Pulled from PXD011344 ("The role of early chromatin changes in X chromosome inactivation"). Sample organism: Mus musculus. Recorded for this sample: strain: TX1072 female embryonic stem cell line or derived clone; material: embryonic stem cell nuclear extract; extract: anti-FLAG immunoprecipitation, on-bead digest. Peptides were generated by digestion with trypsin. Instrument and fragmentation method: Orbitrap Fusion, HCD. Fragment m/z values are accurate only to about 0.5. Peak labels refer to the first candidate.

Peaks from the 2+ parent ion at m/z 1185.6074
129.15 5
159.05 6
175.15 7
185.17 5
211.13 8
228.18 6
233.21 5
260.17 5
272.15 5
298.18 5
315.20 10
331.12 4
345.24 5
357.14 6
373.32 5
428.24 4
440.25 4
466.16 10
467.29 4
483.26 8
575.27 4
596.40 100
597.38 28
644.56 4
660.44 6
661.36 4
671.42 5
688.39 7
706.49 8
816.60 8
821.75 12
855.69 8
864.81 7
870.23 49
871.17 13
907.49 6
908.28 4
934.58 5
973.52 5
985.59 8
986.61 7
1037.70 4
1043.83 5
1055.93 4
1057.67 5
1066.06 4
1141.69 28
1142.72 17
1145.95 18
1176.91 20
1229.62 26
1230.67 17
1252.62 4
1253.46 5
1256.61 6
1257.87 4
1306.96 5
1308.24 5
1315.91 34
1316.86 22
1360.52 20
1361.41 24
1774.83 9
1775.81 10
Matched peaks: [(596.40, "y6"), (1141.69, "y11"), (597.38, "y6 M+1"), (1229.62, "b11"), (1176.91, "precursor-H2O^2"), (1230.67, "b11 M+1"), (1142.72, "y11 M+1"), (315.20, "b3"), (1775.81, "b16 M+1"), (1774.83, "b16"), (211.13, "b2-NH3"), (985.59, "b9"), (483.26, "y5"), (688.39, "b6"), (175.15, "y1"), (228.18, "b2"), (1256.61, "y12"), (660.44, "a6"), (298.18, "b3-NH3"), (272.15, "y2"), (671.42, "b6-NH3"), (575.27, "b5")]
Best candidate: ARSPYLPAEEDALFVDLPGGPR [very strong]
Chemical formula: C107H164N28O33
Matched intensity: 48%
Bonds covered: 11 of 21
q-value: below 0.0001
Protein match: Pleckstrin homology domain-containing family A member 7 (Plekha7, Q3UIL6)
Organism: Mus musculus
Measured neutral mass: 2369.200 Da